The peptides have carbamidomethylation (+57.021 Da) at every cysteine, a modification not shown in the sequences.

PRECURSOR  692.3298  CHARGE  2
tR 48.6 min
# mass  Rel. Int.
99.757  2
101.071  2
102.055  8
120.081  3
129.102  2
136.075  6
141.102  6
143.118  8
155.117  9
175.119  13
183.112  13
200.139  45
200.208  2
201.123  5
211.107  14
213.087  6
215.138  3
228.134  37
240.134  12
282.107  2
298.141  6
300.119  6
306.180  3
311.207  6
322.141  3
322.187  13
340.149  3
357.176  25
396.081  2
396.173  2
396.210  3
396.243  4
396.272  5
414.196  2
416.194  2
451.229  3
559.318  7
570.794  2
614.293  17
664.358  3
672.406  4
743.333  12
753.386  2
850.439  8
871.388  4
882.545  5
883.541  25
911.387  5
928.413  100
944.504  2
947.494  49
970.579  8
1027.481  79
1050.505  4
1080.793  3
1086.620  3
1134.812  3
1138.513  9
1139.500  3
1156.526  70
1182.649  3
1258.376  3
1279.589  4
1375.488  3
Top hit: NLEVGQEYEFR
Estimated confidence: 99%
Molecular formula: C61H90N16O21
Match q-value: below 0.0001
Neutral mass: 1382.645 Da
Order not fixed by the main ion series: N1-L2
Fragment annotation:
Q immonium 101.071
E immonium 102.055
F immonium 120.081
Y immonium 136.075
y1 175.119
a2 200.139
b2-NH3 211.107
b2 228.134
y2 322.187
b3-NH3 340.149
b3 357.176
internal EVGQ 414.196
y3 451.229
y4 614.293
y5 743.333
y6 871.388
y7-NH3 911.387
y7 928.413
y8 1027.481
y9-H2O 1138.513
y9-NH3 1139.500
y9 1156.526

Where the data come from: Species sampled: Schistosoma mansoni. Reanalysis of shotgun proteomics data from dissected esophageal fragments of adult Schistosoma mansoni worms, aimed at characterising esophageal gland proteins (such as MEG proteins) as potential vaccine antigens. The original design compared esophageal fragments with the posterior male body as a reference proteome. Sample details: material: esophageal fragment of adult worm; time: adult, 45 days after mouse infection. Digestion of the proteins employed trypsin. Instrument used: Q Exactive HF.